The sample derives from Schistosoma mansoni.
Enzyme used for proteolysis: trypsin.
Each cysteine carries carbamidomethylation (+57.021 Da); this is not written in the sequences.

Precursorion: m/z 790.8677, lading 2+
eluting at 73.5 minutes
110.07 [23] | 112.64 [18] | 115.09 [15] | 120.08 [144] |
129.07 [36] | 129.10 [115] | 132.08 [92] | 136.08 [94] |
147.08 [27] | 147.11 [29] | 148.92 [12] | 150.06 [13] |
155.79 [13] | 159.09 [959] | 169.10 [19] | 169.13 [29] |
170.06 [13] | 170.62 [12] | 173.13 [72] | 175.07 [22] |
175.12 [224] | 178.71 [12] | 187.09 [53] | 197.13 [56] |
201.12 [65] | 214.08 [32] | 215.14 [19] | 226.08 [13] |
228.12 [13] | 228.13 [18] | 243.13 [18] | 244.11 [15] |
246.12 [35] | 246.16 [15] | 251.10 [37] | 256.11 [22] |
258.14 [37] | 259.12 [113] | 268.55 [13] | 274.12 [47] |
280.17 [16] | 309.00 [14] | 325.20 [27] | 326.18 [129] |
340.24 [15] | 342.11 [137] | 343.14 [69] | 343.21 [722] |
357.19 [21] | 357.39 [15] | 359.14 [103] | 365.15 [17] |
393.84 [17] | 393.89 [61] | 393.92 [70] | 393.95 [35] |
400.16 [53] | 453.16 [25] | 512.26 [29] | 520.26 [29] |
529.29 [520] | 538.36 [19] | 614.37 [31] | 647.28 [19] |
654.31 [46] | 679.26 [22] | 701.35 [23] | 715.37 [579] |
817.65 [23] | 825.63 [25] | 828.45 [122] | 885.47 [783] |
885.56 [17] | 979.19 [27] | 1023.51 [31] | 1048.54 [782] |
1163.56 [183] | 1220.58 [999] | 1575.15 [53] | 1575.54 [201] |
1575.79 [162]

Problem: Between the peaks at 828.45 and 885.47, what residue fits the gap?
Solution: Gap of 57.02 observed, consistent with residue mass 57.02 for glycine (G).

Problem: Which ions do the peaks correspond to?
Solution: 175.12 is y1 +R | 246.16 is y2 +A | 343.21 is y3 +P | 529.29 is y4 +W | 715.37 is y5 +W | 828.45 is y6 +L | 885.47 is y7 +G | 1048.54 is y8 +Y | 1163.56 is y9 +D | 1220.58 is y10 +G | 175.07 is b2 +SS | 325.20 is y3-H2O | 326.18 is y3-NH3 | 512.26 is y4-NH3 | 343.14 is b3-H2O | 400.16 is b4-H2O | 147.08 is a2 | 169.10 is int. PA | 244.11 is int. WG | 246.12 is int. SW-CO | 256.11 is int. SW-H2O | 274.12 is int. SW | 357.19 is int. GLW | 359.14 is int. WGD | 520.26 is int. YGLW | 136.08 is imm Y | 159.09 is imm W

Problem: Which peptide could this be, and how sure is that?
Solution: {"SSWGDYGLWWPAR": "near certain"}